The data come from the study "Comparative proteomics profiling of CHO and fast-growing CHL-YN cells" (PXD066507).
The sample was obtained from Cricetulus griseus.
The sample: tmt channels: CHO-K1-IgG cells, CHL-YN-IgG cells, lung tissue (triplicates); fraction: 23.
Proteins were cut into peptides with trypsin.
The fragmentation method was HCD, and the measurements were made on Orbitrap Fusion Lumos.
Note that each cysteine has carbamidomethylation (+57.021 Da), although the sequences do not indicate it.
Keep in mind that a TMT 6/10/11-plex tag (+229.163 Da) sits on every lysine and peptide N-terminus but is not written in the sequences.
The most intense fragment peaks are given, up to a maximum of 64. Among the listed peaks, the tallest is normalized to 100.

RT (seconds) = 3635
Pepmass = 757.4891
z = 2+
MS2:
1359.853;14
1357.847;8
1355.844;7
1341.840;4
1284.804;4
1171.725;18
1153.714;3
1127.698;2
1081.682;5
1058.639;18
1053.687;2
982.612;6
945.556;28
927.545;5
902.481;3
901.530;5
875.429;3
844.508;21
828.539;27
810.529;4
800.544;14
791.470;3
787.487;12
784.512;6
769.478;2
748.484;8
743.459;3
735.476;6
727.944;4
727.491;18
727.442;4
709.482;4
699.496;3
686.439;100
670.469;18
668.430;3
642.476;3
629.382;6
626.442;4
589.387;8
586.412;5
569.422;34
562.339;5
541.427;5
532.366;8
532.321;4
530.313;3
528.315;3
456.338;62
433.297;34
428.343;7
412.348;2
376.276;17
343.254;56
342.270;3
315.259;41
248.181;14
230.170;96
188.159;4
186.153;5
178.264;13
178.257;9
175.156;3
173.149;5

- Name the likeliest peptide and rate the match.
  ILLTGTPGVGK
Est. probability: 0.99

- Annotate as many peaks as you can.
  whole tag at 230.170, a1 at 315.259, b1 at 343.254, y1 at 376.276, a2 at 428.343, y2 at 433.297, b2 at 456.338, y3 at 532.366, a3 at 541.427, b3 at 569.422, y4 at 589.387, a4 at 642.476, b4 at 670.469, y5 at 686.439, a5 at 699.496, b5-H2O at 709.482, b5 at 727.491, parent-H2O^2 at 748.484, y6-H2O at 769.478, y6 at 787.487, a6 at 800.544, b6-H2O at 810.529, b6 at 828.539, y7 at 844.508, y8-H2O at 927.545, y8 at 945.556, b8 at 982.612, a9 at 1053.687, y9 at 1058.639, b9 at 1081.682, y10-H2O at 1153.714, y10 at 1171.725

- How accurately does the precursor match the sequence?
  The computed m/z is 757.4895; the error is therefore -0.6 ppm.